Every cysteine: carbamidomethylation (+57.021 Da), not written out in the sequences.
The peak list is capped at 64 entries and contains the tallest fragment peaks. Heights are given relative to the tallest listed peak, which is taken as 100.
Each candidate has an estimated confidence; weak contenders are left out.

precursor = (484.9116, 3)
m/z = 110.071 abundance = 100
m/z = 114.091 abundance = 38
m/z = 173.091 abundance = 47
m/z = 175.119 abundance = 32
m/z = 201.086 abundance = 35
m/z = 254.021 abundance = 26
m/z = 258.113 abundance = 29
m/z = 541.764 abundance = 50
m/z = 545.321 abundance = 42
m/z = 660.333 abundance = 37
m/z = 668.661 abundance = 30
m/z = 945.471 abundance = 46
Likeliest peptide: AEGIHGDLDQNKR (0.99)
Modified residues: none
Calculated mass: 1451.7117 Da
Precursor error: +0.9 ppm
Matched intensity: 82%
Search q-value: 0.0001
Protein: DEAD-box ATP-dependent RNA helicase CshA (cshA, P0A4D7)
Protein positions: 266-278
Taxon: Streptococcus pneumoniae
Residues whose order the peaks leave open: A1-E2, G6-L8, Q10-K12
Labelled peaks: 110.071 -> immonium H | 173.091 -> a2 | 175.119 -> y1 | 201.086 -> b2 | 258.113 -> b3 | 541.764 -> y9(2+) | 545.321 -> y4 | 660.333 -> y5 | 945.471 -> y8

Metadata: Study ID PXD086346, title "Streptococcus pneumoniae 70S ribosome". Material from Streptococcus pneumoniae TIGR4 was analysed. The sample: strain: TIGR4; material: purified 70S ribosome; extract: in-gel trypsin digest, three gel slices. Proteins were proteolysed with trypsin. The mass spectrometer used for acquisition was Q Exactive HF.